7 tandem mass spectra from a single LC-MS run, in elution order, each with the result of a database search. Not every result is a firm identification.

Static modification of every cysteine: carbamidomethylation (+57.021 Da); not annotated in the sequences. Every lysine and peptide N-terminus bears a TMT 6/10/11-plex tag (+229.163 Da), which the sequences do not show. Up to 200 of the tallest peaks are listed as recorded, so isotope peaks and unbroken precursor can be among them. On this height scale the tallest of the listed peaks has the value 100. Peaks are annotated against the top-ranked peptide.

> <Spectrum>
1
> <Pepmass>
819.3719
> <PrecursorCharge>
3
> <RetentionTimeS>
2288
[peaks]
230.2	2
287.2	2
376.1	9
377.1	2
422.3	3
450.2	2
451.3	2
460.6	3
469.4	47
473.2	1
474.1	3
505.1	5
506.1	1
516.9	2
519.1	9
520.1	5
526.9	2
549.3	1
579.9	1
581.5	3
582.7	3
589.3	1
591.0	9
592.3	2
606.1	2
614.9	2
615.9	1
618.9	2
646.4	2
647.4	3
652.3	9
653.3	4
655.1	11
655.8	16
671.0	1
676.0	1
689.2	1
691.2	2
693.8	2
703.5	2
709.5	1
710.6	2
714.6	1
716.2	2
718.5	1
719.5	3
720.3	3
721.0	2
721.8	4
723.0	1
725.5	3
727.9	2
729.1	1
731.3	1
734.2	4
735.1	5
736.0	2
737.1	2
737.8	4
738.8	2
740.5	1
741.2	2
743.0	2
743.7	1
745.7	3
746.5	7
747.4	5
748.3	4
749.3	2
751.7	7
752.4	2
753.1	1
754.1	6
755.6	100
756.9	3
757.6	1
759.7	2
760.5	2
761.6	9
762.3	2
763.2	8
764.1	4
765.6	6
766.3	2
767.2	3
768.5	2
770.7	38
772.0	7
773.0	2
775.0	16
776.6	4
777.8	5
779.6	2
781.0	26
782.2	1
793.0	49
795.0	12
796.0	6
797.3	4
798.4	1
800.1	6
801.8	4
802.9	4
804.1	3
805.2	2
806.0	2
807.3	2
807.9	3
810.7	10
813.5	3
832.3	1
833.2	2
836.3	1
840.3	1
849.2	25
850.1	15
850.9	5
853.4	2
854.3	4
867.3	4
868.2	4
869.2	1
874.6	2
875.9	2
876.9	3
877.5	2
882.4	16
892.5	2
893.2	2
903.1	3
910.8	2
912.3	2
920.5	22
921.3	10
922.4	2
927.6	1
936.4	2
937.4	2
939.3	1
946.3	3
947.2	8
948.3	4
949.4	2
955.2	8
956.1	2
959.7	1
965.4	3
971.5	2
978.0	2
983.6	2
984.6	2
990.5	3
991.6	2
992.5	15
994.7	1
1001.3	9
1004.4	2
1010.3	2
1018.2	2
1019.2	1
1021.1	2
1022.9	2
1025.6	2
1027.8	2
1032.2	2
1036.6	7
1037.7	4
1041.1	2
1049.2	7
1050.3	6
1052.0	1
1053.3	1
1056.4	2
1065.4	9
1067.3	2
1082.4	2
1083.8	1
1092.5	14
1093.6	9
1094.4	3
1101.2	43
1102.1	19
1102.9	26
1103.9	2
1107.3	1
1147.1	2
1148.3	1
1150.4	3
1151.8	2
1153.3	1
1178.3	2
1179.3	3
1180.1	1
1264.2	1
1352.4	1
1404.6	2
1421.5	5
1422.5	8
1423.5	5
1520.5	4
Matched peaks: y1 376.1 | y3 652.3 | y5 937.4 | y5 2+ 469.4 | y7 2+ 591.0 | y8 2+ 655.1 | y10 2+ 755.6 | b1 287.2 | b2 450.2 | y14-H3PO4 2+ 955.2 | b3-H3PO4 519.1 | b6-H3PO4 849.2 | b7-NH3 1001.3 | a2 422.3 | y1 isotope 377.1 | y3 isotope 653.3 | b6-H3PO4 isotope 850.1
Leading candidate: GYS[+79.9663]SQDAEEQDREFEK - low or GYSS[+79.9663]QDAEEQDREFEK - low
The doubt is over which residue is modified.

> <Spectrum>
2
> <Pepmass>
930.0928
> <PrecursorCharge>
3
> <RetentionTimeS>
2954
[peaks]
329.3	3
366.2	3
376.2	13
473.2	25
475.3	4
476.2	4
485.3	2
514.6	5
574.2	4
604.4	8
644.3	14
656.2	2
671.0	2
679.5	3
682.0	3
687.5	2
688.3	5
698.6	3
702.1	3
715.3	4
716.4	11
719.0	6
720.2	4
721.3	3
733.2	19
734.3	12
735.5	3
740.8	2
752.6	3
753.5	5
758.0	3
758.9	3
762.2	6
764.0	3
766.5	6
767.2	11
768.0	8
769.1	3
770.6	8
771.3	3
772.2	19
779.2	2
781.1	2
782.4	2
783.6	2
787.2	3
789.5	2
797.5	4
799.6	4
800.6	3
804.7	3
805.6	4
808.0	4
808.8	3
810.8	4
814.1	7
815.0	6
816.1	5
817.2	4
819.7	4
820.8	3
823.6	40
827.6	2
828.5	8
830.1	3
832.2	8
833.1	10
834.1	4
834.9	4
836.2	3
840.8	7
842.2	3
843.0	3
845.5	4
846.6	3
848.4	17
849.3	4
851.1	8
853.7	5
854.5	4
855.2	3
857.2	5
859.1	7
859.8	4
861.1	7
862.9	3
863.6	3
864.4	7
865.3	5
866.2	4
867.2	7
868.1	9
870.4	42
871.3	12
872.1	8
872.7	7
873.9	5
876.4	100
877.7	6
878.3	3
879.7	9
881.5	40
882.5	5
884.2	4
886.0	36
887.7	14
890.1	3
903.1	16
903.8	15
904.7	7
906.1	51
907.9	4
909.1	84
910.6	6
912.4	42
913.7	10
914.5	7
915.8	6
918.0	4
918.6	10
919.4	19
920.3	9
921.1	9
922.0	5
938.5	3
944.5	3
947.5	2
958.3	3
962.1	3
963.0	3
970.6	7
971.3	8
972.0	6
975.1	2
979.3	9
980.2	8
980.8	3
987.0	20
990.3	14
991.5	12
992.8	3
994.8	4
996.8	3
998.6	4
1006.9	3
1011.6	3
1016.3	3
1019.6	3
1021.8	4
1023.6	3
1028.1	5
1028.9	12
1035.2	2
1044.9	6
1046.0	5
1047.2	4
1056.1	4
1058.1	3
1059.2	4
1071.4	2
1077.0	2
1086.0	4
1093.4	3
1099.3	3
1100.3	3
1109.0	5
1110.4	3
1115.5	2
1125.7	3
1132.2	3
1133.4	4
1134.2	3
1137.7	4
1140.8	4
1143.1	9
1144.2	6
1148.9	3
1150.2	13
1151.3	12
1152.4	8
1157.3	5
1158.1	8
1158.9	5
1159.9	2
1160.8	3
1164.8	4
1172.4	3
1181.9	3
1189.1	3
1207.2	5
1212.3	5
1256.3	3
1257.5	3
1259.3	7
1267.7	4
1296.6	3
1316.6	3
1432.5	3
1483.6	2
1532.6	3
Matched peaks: y1 376.2 | y2 475.3 | y3 604.4 | y4 733.2 | y5 848.4 | y6 919.4 | y7 990.3 | y9 2+ 644.3 | y12 1532.6 | y12 2+ 767.2 | y13 2+ 823.6 | b8 1143.1 | b17 2+ 1028.9 | b14-H3PO4 2+ 851.1 | b17-H3PO4 2+ 979.3 | y11 2+ or y4-NH3 716.4 | y5 isotope 849.3 | y6 isotope 920.3 | b8 isotope 1144.2
Leading candidate: VM[+15.9949]SS[+79.9663]SNPDLTGSHCAADEEVK - very low or VM[+15.9949]S[+79.9663]SSNPDLTGSHCAADEEVK - very low or VM[+15.9949]SSS[+79.9663]NPDLTGSHCAADEEVK - very low
The doubt is over which residue is modified.

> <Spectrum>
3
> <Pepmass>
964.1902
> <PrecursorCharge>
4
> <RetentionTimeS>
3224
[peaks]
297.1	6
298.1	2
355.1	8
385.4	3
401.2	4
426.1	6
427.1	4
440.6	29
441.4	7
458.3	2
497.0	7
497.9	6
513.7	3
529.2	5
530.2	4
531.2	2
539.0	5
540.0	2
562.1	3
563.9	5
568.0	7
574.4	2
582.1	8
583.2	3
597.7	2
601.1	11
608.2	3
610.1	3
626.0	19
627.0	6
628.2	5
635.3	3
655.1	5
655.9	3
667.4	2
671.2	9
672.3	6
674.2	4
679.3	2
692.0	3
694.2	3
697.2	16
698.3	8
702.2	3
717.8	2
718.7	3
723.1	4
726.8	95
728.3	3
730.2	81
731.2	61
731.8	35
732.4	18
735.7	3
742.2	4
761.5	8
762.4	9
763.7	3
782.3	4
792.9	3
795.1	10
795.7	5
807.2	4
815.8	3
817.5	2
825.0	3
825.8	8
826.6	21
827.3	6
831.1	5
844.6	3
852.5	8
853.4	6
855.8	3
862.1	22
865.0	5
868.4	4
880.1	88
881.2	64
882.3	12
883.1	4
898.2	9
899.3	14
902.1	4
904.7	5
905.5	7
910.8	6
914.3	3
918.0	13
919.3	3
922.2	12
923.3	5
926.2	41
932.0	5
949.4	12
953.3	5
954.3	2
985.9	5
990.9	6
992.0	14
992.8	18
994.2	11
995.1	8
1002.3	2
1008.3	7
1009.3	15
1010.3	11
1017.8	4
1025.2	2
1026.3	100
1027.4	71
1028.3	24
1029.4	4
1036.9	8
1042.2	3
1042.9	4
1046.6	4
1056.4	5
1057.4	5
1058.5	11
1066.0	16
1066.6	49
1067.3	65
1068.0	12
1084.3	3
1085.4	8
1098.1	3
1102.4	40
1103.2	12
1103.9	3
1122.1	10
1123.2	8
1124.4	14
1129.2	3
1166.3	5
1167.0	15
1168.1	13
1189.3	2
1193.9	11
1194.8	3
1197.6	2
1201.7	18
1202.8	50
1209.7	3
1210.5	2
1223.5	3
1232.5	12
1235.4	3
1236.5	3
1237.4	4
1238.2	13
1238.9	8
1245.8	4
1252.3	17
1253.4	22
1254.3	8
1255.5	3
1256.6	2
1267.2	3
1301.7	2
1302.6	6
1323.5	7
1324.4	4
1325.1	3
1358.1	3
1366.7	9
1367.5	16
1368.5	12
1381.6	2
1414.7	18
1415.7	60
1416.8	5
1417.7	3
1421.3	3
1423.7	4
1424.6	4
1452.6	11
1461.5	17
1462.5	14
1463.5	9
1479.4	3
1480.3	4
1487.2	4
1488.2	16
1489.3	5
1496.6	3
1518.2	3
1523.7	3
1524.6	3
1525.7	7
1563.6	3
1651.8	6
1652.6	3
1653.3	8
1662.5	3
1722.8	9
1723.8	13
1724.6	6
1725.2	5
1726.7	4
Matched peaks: y3 401.2 | y4 568.0 | y5 655.1 | y8 880.1 | y8 2+ 440.6 | y9 1009.3 | y10 1122.1 | y13 1461.5 | y17 2+ 918.0 | y20 2+ 1066.6 | y21 2+ 1102.4 | y22 2+ 1167.0 | y23 2+ 1201.7 | y27 2+ 1414.7 | b4 601.1 | b5 730.2 | b6 827.3 | b7 898.2 | b8 1026.3 | b10 1252.3 | b15 1722.8 | b25 2+ 1366.7 | y8-H2O or b15 2+ 862.1 | y8 isotope 881.2 | b8 isotope 1027.4 | y10 isotope 1123.2 | y13 isotope 1462.5
Leading candidate: DGQAEPAQPEQAAEAPAESSAQPNQLEPGASS[+79.9663]PER - fairly high or DGQAEPAQPEQAAEAPAESSAQPNQLEPGAS[+79.9663]SPER - very low
The doubt is over which residue is modified.

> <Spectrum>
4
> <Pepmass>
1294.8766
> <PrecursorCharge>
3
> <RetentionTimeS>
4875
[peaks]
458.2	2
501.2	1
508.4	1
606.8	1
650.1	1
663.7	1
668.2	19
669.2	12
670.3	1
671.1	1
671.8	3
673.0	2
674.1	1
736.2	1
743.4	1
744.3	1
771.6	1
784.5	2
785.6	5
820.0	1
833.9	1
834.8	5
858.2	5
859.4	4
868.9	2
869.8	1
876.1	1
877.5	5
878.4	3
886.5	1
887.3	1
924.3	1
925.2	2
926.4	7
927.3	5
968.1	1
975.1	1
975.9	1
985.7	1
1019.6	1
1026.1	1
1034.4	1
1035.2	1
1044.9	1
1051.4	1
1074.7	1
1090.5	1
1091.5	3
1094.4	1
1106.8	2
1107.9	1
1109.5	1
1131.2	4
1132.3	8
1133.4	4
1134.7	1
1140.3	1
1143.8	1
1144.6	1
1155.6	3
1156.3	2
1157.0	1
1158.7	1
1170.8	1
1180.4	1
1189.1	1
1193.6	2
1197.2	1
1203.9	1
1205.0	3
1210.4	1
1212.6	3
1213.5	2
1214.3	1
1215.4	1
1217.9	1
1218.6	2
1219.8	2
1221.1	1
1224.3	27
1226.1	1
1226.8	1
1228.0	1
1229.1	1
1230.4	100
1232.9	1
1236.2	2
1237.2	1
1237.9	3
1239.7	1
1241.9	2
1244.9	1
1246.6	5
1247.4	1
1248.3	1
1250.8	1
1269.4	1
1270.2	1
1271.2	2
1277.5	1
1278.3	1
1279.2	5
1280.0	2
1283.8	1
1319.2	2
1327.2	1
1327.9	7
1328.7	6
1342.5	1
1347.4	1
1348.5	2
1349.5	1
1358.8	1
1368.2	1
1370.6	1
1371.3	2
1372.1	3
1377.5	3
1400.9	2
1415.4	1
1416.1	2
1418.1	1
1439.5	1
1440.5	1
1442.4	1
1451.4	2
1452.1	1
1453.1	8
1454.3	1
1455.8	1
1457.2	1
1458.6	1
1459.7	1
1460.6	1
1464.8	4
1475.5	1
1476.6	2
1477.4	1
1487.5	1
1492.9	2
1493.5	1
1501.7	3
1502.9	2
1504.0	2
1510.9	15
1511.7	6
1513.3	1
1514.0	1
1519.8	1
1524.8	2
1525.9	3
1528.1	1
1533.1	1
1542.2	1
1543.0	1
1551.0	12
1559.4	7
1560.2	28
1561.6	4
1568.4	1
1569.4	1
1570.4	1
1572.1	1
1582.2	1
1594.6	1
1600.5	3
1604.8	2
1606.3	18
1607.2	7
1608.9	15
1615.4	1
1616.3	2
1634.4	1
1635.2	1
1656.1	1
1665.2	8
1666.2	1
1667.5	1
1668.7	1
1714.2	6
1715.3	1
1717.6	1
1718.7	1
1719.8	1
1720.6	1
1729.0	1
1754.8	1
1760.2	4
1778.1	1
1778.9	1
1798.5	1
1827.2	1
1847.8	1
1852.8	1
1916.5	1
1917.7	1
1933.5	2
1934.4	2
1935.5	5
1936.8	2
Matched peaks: y4 458.2 | y6 668.2 | y11 1246.6 | b24 2+ 1551.0 | y22-H3PO4 2+ 1237.9 | y26-H2O 2+ 1561.6 | b9-H3PO4 1212.6 | b12-H3PO4 2+ 785.6 | b13-H3PO4 2+ 868.9 | b14-H3PO4 2+ 926.4 | b18-H3PO4 2+ 1155.6 | b21-H3PO4 2+ 1327.9 | b24-H3PO4 2+ 1501.7 | b25-H3PO4 2+ 1559.4 | b9-H3PO4 isotope 1213.5 | y11 isotope 1247.4
Leading candidate: EAALEDRES[+79.9663]EEVS[+79.9663]DSELEQTDSCTDPLPEGR - fairly high or EAALEDRES[+79.9663]EEVSDS[+79.9663]ELEQTDSCTDPLPEGR - very low
The doubt is over which residue is modified.

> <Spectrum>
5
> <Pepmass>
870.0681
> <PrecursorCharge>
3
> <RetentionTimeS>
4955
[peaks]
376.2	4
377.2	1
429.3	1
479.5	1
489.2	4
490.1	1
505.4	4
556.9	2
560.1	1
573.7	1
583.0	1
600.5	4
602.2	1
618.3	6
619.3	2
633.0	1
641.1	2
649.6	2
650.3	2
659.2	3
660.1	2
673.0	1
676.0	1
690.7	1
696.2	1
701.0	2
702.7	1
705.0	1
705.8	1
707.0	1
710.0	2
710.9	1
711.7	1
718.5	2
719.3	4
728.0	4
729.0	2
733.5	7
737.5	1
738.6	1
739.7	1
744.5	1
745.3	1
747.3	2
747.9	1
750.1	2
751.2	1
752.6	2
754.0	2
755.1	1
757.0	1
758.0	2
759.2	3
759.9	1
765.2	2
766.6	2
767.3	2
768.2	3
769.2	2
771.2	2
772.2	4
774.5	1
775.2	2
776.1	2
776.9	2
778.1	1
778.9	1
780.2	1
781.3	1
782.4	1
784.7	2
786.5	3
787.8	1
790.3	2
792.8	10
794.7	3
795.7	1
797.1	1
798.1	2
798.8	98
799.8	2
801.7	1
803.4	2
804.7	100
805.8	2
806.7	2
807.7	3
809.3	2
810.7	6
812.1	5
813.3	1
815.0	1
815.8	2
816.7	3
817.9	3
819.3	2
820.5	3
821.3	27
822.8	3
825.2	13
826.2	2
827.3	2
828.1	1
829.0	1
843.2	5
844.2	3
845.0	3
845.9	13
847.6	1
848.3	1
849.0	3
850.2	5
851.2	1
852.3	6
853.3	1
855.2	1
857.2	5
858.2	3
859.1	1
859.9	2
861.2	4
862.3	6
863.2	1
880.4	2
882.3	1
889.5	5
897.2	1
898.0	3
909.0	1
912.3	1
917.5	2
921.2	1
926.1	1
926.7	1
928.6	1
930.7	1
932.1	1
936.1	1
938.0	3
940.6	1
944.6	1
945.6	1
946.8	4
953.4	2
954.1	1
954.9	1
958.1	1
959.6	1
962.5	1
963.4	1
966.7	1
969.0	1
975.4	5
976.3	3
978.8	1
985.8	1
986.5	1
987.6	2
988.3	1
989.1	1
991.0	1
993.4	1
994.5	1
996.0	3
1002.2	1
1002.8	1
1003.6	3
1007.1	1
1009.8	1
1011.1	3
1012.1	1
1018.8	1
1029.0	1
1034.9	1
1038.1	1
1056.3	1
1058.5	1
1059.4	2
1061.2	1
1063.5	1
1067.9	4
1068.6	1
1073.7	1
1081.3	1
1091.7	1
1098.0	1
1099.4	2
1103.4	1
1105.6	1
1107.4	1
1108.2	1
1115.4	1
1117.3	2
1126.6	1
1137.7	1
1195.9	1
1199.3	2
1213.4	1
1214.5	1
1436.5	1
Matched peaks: y1 376.2 | y3 618.3 | y5 862.3 | y12 2+ 827.3 | b3 489.2 | b5 659.2 | b16 2+ 996.0 | y11-H3PO4 2+ 728.0 | b14-H3PO4 2+ 825.2 | b15-H3PO4 2+ 889.5 | b16-H3PO4 2+ 946.8 | b17-H3PO4 2+ 1003.6 | b18-H3PO4 2+ 1067.9 | y1 isotope 377.2 | b3 isotope 490.1 | y3 isotope 619.3 | b5 isotope 660.1 | y5 isotope 863.2
Leading candidate: GSDAVS[+79.9663]ETS[+79.9663]SVSHIEDLEK - low or GSDAVS[+79.9663]ETSS[+79.9663]VSHIEDLEK - very low or GSDAVS[+79.9663]ETSSVS[+79.9663]HIEDLEK - very low or GSDAVS[+79.9663]ET[+79.9663]SSVSHIEDLEK - very low
The doubt is over which residue is modified.

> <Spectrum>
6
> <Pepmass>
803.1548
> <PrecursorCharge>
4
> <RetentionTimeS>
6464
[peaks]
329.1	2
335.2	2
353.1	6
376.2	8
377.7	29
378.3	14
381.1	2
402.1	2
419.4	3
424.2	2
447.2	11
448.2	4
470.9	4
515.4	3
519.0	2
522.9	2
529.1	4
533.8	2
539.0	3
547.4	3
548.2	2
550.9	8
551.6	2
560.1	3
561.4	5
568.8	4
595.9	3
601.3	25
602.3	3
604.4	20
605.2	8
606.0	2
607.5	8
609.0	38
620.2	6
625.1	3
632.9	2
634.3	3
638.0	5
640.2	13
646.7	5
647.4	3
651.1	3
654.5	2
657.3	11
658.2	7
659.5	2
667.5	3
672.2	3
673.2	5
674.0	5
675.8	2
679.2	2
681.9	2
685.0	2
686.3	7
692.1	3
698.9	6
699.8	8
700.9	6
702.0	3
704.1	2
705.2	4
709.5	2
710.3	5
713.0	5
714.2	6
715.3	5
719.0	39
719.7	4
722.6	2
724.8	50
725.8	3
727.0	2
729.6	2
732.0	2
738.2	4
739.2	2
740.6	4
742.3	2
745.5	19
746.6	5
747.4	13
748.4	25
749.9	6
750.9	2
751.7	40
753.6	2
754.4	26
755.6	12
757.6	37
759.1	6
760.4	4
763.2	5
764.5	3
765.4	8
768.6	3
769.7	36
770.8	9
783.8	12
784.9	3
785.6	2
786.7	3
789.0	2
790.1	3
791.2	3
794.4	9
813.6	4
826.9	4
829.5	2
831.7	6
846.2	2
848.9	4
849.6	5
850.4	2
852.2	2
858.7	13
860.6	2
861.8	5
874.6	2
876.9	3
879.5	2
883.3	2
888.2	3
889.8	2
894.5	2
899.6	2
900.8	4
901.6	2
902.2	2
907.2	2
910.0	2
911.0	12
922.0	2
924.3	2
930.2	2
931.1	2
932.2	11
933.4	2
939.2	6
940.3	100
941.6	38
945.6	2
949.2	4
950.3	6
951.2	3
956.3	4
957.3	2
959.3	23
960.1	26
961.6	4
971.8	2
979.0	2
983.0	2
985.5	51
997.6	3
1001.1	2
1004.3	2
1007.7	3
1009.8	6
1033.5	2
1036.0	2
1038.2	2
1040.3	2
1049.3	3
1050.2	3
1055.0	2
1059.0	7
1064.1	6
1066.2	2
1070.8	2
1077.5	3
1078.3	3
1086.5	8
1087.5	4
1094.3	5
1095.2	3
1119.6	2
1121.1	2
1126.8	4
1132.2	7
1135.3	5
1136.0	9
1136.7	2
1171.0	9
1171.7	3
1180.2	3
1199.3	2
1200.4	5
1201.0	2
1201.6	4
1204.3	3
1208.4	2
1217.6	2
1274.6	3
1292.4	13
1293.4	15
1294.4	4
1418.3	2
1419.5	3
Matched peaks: y1 376.2 | y2 447.2 | y5 754.4 | y5 2+ 377.7 | y8 1119.6 | y9 2+ 609.0 | y14 2+ 911.0 | y15 2+ 959.3 | y19 2+ 1136.0 | b7 940.3 | b15 2+ 858.7 | b6-NH3 794.4 | b4-NH3 or y4-NH3 640.2 | y4 or b4 657.3 | b11 or y23-H3PO4 2+ 1292.4 | y2 isotope 448.2
Leading candidate: LGEQGPEPGPTPPQTPT[+79.9663]PPST[+79.9663]PPLAK - low or LGEQGPEPGPTPPQT[+79.9663]PTPPST[+79.9663]PPLAK - very low or LGEQGPEPGPTPPQTPT[+79.9663]PPS[+79.9663]TPPLAK - very low or LGEQGPEPGPTPPQT[+79.9663]PT[+79.9663]PPSTPPLAK - very low
The doubt is over which residue is modified.

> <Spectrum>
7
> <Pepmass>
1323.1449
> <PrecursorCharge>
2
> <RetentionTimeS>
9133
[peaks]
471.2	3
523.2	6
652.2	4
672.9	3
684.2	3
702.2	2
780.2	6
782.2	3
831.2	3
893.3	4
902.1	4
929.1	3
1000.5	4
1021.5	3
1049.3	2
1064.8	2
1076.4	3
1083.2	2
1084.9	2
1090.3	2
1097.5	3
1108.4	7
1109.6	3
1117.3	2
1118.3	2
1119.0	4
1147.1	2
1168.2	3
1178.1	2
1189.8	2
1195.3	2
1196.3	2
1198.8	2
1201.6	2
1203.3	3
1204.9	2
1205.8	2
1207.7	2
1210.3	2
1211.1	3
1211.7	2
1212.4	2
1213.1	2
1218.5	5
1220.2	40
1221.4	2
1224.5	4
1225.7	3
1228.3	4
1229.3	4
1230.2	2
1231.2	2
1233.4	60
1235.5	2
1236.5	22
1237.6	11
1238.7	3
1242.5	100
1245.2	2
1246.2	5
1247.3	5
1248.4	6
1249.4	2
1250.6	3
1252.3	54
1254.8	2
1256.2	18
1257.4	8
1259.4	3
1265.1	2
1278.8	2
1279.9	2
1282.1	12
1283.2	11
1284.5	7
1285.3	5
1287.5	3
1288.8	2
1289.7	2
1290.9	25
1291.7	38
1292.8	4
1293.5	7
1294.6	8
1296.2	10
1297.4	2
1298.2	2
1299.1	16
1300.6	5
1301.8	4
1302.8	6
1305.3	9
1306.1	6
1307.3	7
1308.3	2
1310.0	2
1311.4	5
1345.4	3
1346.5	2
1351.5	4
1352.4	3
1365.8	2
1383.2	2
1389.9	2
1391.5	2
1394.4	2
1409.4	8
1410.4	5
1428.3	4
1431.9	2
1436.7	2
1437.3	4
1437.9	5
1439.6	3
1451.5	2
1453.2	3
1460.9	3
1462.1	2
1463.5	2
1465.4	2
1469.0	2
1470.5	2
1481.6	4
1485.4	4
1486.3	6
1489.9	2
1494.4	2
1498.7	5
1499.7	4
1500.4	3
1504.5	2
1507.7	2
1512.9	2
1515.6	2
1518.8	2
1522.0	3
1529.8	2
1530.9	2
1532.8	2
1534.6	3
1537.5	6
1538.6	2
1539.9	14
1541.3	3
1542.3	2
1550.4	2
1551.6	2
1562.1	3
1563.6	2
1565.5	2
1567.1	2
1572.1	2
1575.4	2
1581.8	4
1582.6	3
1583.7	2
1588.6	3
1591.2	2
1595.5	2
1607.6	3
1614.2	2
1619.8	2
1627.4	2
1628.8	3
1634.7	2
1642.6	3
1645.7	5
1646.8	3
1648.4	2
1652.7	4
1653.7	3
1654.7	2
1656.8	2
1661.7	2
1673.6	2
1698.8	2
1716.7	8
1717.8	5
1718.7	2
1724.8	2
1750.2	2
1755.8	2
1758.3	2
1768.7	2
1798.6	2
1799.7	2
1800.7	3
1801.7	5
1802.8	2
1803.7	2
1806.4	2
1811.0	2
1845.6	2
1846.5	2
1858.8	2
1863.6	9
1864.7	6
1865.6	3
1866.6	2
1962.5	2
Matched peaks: y2 523.2 | y3 652.2 | y4 780.2 | y6 1021.5 | y7 1108.4 | y8 1236.5 | y9 1351.5 | y10 1498.7 | y11 1645.7 | y12 1716.7 | y13 1863.6 | b5 782.2 | b9 1294.6 | b10 1409.4 | b11 1537.5 | y8-H2O 1218.5 | y10-NH3 1481.6 | b3-H3PO4 471.2 | b5-H3PO4 684.2 | b11-H3PO4 1439.6 | b12-NH3 1607.6 | b13-H3PO4 1654.7 | y7 isotope 1109.6 | y8 isotope 1237.6 | y9 isotope 1352.4 | b10 isotope 1410.4 | y10 isotope 1499.7 | b11 isotope 1538.6 | y11 isotope 1646.8 | y12 isotope 1717.8 | y13 isotope 1864.7
Leading candidate: ATS[+79.9663]NVFAM[+15.9949]FDQSQIQEFK - low or AT[+79.9663]SNVFAM[+15.9949]FDQSQIQEFK - very low
The doubt is over which residue is modified.

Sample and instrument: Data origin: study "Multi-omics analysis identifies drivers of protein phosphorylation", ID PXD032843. Derived from Mus musculus. Sample conditions: strain: Collaborative Cross strains (mixed in multiplex); material: liver; treatment: fasted 6 hours; extract: Fe-NTA phosphopeptide enrichment; multiplexed samples: male and female mice of 58 Collaborative Cross strains plus pooled reference. Proteolysis: trypsin. Frag. method: CID. Fragment m/z values are accurate only to about 0.5.